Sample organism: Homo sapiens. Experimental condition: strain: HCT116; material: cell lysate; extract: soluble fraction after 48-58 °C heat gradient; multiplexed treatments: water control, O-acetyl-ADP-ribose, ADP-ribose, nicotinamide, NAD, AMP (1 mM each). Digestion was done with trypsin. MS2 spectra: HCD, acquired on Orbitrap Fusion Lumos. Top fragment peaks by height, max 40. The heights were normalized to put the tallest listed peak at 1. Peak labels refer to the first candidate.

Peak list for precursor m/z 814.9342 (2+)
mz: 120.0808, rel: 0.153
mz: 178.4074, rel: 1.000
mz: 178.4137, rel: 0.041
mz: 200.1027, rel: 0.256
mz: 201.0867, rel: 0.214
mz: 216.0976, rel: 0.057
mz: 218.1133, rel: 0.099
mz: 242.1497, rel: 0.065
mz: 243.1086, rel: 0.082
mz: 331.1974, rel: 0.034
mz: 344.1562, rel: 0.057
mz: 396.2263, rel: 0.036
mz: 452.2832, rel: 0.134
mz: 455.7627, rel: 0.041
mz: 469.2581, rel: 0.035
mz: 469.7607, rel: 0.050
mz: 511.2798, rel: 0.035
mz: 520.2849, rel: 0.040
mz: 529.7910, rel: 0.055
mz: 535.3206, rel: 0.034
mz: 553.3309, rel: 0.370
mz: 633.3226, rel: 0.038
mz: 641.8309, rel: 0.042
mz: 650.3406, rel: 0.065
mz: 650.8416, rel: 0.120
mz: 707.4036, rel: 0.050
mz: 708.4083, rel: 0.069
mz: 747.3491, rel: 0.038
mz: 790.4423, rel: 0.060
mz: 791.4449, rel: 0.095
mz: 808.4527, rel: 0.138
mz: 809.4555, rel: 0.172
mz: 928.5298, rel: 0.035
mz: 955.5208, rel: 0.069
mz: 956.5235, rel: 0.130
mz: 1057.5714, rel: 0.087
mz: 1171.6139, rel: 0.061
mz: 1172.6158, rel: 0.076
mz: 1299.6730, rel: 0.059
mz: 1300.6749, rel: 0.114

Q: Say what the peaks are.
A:
| m/z | ion |
|---|---|
| 218.1133 | y2 |
| 331.1974 | y3 |
| 452.2832 | b1 |
| 553.3309 | b2 |
| 707.4036 | b4 |
| 808.4527 | b5 |
| 955.5208 | b6 |
| 200.1027 | y2-H2O |
| 201.0867 | y2-NH3 |
| 535.3206 | b2-H2O |
| 790.4423 | b5-H2O |
| 344.1562 | TNQ internal |
| 120.0808 | F immonium |

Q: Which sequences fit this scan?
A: {"[TMTpro]-FTPGTFTNQIQA": "near certain, 99%"}